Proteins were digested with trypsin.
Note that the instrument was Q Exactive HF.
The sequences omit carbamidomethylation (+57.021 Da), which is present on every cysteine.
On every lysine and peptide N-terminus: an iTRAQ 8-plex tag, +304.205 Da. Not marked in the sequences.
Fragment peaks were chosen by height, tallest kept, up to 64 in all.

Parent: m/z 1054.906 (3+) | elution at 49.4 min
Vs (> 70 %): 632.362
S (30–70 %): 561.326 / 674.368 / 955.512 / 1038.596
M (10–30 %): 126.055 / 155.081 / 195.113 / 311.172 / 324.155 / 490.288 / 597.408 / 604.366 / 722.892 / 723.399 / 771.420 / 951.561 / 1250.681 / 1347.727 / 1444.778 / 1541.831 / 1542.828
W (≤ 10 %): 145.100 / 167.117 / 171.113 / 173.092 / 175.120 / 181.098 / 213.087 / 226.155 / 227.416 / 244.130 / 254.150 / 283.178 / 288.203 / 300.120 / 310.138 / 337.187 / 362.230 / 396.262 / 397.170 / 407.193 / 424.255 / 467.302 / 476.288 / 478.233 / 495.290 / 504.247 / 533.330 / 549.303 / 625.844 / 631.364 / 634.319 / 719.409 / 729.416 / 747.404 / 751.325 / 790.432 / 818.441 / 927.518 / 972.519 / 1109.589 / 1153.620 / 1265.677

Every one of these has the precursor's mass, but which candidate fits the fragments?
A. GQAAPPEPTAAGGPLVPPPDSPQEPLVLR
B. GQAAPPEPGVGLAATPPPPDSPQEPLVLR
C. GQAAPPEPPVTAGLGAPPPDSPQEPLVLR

The answer is B, GQAAPPEPGVGLAATPPPPDSPQEPLVLR. b and y ion matches: 19 for A, 23 for B and 19 for C.

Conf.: high, 99%
Labelled peaks:
632.362 b4
955.512 b7
674.368 y12(2+)
1038.596 y9
561.326 b3
1347.727 y12
597.408 y5
1542.828 y14 isotope
311.172 internal PGVG
1541.831 y14
1250.681 y11
490.288 b2
723.399 y13(2+) isotope
722.892 y13(2+)
324.155 internal PPE
155.081 internal PG
951.561 y8
195.113 internal PP
771.420 y14(2+)
1444.778 y13
254.150 internal PGV
533.330 a3
175.120 y1
167.117 internal PP-CO
729.416 b5
478.233 internal PPEPG
927.518 a7
1109.589 b9
625.844 y11(2+)
1153.620 y10
362.230 b1
171.113 internal GL
424.255 internal PGVGL
495.290 internal PGVGLA
504.247 internal PPPPD
1265.677 b11
288.203 y2
310.138 internal PPD
337.187 internal AAPP
397.170 internal PPDS
407.193 internal PPPD
213.087 internal PD
244.130 internal AAT
173.092 internal AT
476.288 y8(2+)
300.120 internal PDS